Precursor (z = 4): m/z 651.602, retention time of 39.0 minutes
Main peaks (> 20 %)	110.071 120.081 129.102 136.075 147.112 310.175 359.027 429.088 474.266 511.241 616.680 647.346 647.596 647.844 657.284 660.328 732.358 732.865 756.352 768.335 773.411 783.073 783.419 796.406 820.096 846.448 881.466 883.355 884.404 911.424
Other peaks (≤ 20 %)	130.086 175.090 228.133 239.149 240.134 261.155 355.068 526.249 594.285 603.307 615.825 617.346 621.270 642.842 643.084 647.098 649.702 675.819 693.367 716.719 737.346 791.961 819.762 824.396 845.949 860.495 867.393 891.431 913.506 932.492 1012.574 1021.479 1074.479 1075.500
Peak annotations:
110.071: immonium H
120.081: b(2)-H2O 2+
129.102: y(1)-H2O
130.086: y(1)-NH3
136.075: immonium Y
147.112: y(1)
228.133: internal-NL
239.149: b(2)-H2O
240.134: b(2)-NH3
310.175: y(2)
511.241: y(8) 2+
526.249: y(4)
616.680: b(16) 3+
647.098: precursor-H2O 4+
647.346: precursor-NH3 4+
647.596: precursor-NH3 4+ 13C
647.844: precursor-NH3 4+ 13C2
649.702: b(17) 3+
657.284: y(5)
675.819: y(11) 2+
732.358: y(12) 2+
732.865: y(12) 2+ 13C
756.352: y(6)
783.073: y(20) 3+
791.961: b(14) 2+
796.406: y(13) 2+
819.762: b(21) 3+
820.096: b(21) 3+ 13C
845.949: y(14) 2+
846.448: y(14) 2+ 13C
860.495: b(15) 2+
867.393: y(7)-NH3
881.466: y(15) 2+
884.404: y(7)
913.506: b(8)
1012.574: b(9)
1021.479: y(8)
Candidate sequences:
* KQKENLTAVKLESIHQVMSEYK 99%
Theoretical neutral mass: 2602.3789 Da; Explained intensity: 66%; Source protein: Putative ankyrin repeat domain-containing protein 26-like protein (ANKRD26P1, Q6NSI1); Residues the ladder does not order: K1-Q2, K3-T7, E12-I14, S19-E20

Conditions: The analysed material came from Homo sapiens. The protease used was trypsin. Fragmentation technique: HCD.